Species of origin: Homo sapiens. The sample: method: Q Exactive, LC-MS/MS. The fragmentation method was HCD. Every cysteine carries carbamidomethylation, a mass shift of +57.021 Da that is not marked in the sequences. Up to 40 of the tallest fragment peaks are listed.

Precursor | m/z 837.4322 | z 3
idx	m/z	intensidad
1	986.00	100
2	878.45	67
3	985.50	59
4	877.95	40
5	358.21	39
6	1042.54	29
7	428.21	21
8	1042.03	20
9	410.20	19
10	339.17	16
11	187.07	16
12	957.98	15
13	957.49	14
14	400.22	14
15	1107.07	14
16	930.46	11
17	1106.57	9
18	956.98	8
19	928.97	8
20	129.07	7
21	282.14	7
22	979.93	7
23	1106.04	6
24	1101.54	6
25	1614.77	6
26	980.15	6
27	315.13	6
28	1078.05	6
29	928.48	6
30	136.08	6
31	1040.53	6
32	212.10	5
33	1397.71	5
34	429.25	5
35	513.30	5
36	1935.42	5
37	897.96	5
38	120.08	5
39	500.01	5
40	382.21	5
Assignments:
m/z 358.21: y3
m/z 429.25: y4
m/z 930.46: y9
m/z 877.95: y17++
m/z 928.48: y18++
m/z 956.98: y19++
m/z 985.50: y20++
m/z 1042.03: y21++
m/z 187.07: b2
m/z 428.21: b5
m/z 282.14: b3-H2O
m/z 339.17: b4-H2O
m/z 410.20: b5-H2O
m/z 400.22: a5
m/z 129.07: internal GA
m/z 212.10: internal PN
m/z 120.08: Imm-F
m/z 878.45: y17++ 13C
m/z 928.97: y18++ 13C
m/z 986.00: y20++ 13C
m/z 1042.54: y21++ 13C
Ranked matches: {"EGIGAIGGTPPAFNRAAPGAEFAPNK": "90%"}
PTMs: none; Mass error: +1.4 ppm; Matched intensity: 79%; Taxon: Homo sapiens; Residues the ladder does not order: E1-G2, I3-A5, P10-A17, P18-F22, P24-K26